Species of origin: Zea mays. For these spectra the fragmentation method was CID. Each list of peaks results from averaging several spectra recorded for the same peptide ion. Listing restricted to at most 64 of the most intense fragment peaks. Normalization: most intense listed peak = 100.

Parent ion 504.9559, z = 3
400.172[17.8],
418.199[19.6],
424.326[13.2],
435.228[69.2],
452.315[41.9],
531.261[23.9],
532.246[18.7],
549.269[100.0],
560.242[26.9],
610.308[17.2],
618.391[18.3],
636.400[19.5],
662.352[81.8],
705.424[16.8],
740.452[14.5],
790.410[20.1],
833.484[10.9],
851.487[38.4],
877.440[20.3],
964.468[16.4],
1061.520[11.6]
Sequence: KIPLPSSQINPYR
Posterior probability: 99%
Theoretical neutral mass: 1511.8460 Da
Bond coverage: 7 of 12
Order not fixed by the main ion series: K1-L4, P11-R13
Assignments:
400.172[17.8] internal PSSQ,
418.199[19.6] y3-NH3,
424.326[13.2] a4,
435.228[69.2] y3,
452.315[41.9] b4,
531.261[23.9] y9 2+,
532.246[18.7] y4-NH3,
549.269[100.0] y4,
560.242[26.9] unassigned,
610.308[17.2] internal PLPSSQ,
618.391[18.3] b6-H2O,
636.400[19.5] b6,
662.352[81.8] y5,
705.424[16.8] b7-H2O,
740.452[14.5] unassigned,
790.410[20.1] y6,
833.484[10.9] b8-H2O,
851.487[38.4] b8,
877.440[20.3] y7,
964.468[16.4] y8,
1061.520[11.6] y9